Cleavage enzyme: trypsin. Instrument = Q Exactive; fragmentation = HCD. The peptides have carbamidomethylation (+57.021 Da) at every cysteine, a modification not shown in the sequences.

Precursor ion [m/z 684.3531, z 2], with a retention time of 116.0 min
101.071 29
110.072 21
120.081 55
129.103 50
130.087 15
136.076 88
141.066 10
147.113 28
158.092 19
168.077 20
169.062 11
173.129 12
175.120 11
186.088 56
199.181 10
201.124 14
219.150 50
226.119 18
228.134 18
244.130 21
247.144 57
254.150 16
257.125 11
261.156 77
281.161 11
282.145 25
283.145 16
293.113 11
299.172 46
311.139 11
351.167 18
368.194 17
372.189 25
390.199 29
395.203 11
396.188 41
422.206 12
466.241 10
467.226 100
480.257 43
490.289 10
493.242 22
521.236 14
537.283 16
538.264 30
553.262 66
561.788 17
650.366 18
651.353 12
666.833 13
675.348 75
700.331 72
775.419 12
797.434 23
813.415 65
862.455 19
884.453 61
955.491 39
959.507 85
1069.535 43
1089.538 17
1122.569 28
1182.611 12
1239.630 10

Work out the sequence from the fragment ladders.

Neutral mass 1366.692 Da (precursor m/z 684.3531, 2+).

y ladder, read from the C-terminal end, beginning with water plus a proton (19.018):
y1 147.113: +128.095 = K
y2 261.156: +114.043 = N
y3 390.199: +129.043 = E
y4 553.262: +163.063 = Y
y5 700.331: +147.069 = F
y6 813.415: +113.084 = L/I
y7 884.453: +71.038 = A
y8 955.491: +71.038 = A
y9 1069.535: +114.044 = N
y10 1182.611: +113.076 = L/I
y11 1239.630: +57.019 = G
The whole peptide (MH+) lies 128.07 above the last y ion, matching Q

With a proton (1.007) as the starting point, the b ladder from the N-terminus reads:
b2 186.088: +185.081 = possibly A + N, or G + Q
b3 299.172: +113.084 = L/I

The matching sequence is QGLNAALFYENK, which has a calculated mass of 1366.688 Da. Caveat: nothing in these steps tells L from I.

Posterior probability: 99%
Peak identities:
- a1, 101.071
- immonium F, 120.081
- y1-H2O, 129.103
- y1-NH3, 130.087
- immonium Y, 136.076
- y1, 147.113
- a2, 158.092
- b2-H2O, 168.077
- b2-NH3, 169.062
- b2, 186.088
- internal LN, 228.134
- y2-NH3, 244.130
- internal NAA, 257.125
- y2, 261.156
- b3-H2O, 281.161
- b3-NH3, 282.145
- internal FY-CO, 283.145
- internal YE, 293.113
- b3, 299.172
- internal FY, 311.139
- y3-H2O, 372.189
- y3, 390.199
- b4-H2O, 395.203
- b4-NH3, 396.188
- b5-H2O, 466.241
- b5-NH3, 467.226
- b6-H2O, 537.283
- b6-NH3, 538.264
- y4, 553.262
- b7-H2O, 650.366
- b7-NH3, 651.353
- parent-H2O²⁺, 675.348
- y5, 700.331
- b8-H2O, 797.434
- y6, 813.415
- y7, 884.453
- y8, 955.491
- y9, 1069.535
- b10-H2O, 1089.538
- y10, 1182.611
- y11, 1239.630